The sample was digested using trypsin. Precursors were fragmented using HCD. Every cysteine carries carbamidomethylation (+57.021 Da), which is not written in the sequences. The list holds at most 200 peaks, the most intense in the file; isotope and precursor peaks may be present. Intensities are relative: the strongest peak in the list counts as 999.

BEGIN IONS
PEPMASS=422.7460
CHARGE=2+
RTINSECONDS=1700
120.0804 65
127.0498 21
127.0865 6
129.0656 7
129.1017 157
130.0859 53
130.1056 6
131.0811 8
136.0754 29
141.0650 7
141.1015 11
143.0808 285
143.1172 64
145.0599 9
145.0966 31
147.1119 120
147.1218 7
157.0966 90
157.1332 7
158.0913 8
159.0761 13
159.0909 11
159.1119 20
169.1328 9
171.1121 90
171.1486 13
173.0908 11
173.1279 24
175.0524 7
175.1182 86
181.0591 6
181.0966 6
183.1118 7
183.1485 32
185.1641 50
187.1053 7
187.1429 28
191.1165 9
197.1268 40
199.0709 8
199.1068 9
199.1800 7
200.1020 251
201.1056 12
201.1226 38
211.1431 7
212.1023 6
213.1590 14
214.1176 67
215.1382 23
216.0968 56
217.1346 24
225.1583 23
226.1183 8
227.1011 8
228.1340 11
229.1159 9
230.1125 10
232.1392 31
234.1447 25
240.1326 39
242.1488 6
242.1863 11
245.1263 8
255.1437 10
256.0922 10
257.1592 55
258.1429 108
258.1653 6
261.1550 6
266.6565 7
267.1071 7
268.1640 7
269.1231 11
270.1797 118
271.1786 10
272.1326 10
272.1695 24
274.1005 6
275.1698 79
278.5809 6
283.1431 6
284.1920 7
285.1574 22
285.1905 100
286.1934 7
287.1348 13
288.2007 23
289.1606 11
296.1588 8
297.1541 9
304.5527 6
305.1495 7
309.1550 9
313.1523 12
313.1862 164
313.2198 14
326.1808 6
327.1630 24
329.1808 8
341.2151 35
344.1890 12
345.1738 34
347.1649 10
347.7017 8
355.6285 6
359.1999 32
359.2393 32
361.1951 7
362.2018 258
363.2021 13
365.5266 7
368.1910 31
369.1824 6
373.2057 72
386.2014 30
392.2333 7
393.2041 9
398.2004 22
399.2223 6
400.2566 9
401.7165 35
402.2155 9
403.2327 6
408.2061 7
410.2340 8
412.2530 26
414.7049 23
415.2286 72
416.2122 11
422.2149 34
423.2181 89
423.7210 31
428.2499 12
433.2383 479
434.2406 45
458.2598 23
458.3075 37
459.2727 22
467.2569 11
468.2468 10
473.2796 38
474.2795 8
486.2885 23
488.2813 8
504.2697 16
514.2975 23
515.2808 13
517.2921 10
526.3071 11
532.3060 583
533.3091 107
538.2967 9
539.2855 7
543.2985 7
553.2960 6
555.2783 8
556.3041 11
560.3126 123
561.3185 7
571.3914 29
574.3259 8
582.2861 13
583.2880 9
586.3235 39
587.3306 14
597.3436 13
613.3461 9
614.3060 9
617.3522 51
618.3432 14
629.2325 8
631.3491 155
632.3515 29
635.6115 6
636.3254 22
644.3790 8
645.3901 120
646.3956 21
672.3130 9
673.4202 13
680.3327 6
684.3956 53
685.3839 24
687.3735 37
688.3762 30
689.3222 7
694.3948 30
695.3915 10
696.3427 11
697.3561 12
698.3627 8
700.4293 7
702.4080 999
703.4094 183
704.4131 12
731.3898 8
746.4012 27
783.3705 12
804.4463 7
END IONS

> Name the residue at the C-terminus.
Lysine, symbol K.

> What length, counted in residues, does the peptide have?
It has 8 residues.

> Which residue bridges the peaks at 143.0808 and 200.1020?
The two peaks differ by 57.0212; this matches glycine (G), residue mass 57.0215.

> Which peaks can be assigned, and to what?
702.4080: y7 | 532.3060: y5 | 433.2383: y4 | 143.0808: b1 | 362.2018: y3 | 200.1020: b2 | 703.4094: y7 13C | 313.1862: b3 | 129.1017: y1-H2O | 645.3901: y6 | 147.1119: y1 | 270.1797: int(GLV) | 258.1429: y2-NH3 | 533.3091: y5 13C | 285.1905: a3 | 171.1121: int(GL) | 275.1698: y2 | 415.2286: y4-H2O | 143.1172: int(GL-CO) | 216.0968: int(SQ) | 257.1592: y2-H2O | 130.0859: y1-NH3 | 684.3956: y7-H2O | 185.1641: int(LV-CO) | 434.2406: y4 13C | 341.2151: int(GLVA) | 345.1738: y3-NH3 | 386.2014: int(VASQ) | 412.2530: b4 | 685.3839: y7-NH3 | 514.2975: y5-H2O | 646.3956: y6 13C | 213.1590: int(LV) | 287.1348: int(ASQ) | 159.0761: int(AS) | 515.2808: y5-NH3 | 363.2021: y3 13C | 201.1056: b2 13C | 704.4131: y7 13C2 | 344.1890: y3-H2O | 269.1231: int(ASQ-H2O) | 416.2122: y4-NH3 | 131.0811: int(AS-CO) | 141.0650: int(AS-H2O) | 266.6565: y5++ | 286.1934: a3 13C | 258.1653: y2-H2O 13C | 130.1056: y1-H2O 13C

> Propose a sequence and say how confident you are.
- [Carbamyl]-VGLVASQK, very high

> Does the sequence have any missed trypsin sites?
No site was missed.

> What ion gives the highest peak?
The peak at m/z 702.4080 is assigned to y7, which represents the last 7 residues (GLVASQK), charge 1+.

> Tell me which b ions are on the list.
b1, b2, b3 and b4.